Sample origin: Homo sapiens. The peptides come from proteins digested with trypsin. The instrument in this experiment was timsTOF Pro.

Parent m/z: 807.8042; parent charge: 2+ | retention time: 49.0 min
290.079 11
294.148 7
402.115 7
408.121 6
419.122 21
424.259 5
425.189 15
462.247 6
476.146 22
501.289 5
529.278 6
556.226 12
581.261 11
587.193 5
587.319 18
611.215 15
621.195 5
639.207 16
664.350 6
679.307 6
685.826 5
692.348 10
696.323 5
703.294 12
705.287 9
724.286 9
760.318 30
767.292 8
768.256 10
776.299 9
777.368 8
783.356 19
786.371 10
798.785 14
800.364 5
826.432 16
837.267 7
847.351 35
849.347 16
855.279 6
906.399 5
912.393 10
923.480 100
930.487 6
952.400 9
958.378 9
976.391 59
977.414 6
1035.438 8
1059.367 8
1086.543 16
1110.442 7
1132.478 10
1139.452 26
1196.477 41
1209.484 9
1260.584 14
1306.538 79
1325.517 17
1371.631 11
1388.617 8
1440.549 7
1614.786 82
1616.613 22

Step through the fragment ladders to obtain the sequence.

Neutral precursor mass: 1613.594 Da, from m/z 807.8042 at charge 2+.

For the y series, read from the C-terminus and start from water plus a proton (19.018):
y2 294.148: +275.130 = a gap, perhaps F + Q, or K + M(+15.99)
y3 425.189: +131.041 = M
y4 556.226: +131.037 = M
y5 703.294: +147.068 = F
y6 760.318: +57.024 = G
y7 847.351: +87.033 = S
y8 976.391: +129.040 = E
y9 1139.452: +163.061 = Y
y10 1196.477: +57.025 = G
y11 1325.517: +129.040 = E
y12 1440.549: +115.032 = D
Step from the last y ion to MH+: 174.05 = C(+71.04)

b series | from N-terminus | start H+ (1.007):
b2 290.079: +289.072 = a gap, perhaps C(+71.04) + D
b3 419.122: +129.043 = E
b4 476.146: +57.024 = G
b5 639.207: +163.061 = Y
b6 768.256: +129.049 = E
b7 855.279: +87.023 = S
b9 1059.367: +204.088 = a gap, perhaps F + G

These steps get as far as C[+71.0371]DEGYESGFMM<gap 275.130>, leaving the gaps open.

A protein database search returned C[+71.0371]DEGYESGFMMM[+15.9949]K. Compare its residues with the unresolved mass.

Gap 275.130 -> M[+15.9949]K (275.130)
The peptide's calculated mass is 1613.587 Da.

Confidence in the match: 90%
Runners-up: C[+71.0371]DEGYESGFMM[+15.9949]MK, 10%
Matched peaks for the leading candidate: y8 = 976.391; y10 = 1196.477; y7 = 847.351; y6 = 760.318; y9 = 1139.452; b4 = 476.146; b3 = 419.122; y7-CH4SO = 783.356; y11 = 1325.517; b5 = 639.207; a5 = 611.215; y3 = 425.189; precursor-H2O²⁺ = 798.785; y5 = 703.294; y4 = 556.226; b2 = 290.079; y8-CH4SO = 912.393; y10-CH4SO = 1132.478; b6 = 768.256; y8-H2O = 958.378; b9 = 1059.367; y2 = 294.148; y12 = 1440.549; b7-H2O = 837.267; b7 = 855.279; y6-CH4SO = 696.323; b5-H2O = 621.195
Apparently also in the isolation window: LLQC[+71.0371]YPPPEDAAVK (2+), giving b4 = 529.278; y8 = 826.432; y9 = 923.480; y10 = 1086.543; y11 = 1260.584